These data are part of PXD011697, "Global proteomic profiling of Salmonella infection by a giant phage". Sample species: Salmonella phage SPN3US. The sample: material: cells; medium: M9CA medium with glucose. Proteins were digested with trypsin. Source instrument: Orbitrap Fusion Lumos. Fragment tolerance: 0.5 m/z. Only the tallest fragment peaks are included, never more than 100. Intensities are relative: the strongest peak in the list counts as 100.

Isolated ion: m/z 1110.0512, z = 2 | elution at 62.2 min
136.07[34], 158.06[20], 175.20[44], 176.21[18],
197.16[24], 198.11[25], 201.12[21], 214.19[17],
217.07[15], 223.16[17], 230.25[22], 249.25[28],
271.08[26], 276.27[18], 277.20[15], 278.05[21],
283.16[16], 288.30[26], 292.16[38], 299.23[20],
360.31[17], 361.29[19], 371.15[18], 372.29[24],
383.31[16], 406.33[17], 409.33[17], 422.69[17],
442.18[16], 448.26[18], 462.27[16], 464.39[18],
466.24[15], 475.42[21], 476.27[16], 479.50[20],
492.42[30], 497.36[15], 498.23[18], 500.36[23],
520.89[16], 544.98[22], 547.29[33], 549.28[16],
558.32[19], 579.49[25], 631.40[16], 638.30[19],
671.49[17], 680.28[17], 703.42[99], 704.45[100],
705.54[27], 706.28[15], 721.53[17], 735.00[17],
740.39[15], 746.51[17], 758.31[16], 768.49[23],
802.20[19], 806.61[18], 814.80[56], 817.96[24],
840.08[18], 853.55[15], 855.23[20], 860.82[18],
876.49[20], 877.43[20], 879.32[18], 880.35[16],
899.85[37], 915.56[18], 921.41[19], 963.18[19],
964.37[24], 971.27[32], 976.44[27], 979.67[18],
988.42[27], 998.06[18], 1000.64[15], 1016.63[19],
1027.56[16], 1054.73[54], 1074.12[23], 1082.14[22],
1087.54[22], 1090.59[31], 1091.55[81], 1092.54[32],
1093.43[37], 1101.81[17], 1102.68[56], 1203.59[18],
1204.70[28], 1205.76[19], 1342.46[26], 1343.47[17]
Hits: {"IYQSTTNAHINTGDGVGMALR": "99%"}
Mods: none
Formula: C93H151N29O32S
Intensity explained: 17%
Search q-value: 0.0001
Marked peaks:
- imm(Y), 136.07
- y1, 175.20
- a2, 249.25
- b2, 277.20
- y2, 288.30
- a4, 464.39
- b4, 492.42
- y5, 547.29
- y7, 703.42
- y10, 976.44
- b9, 1016.63
- y11, 1090.59
- y12, 1203.59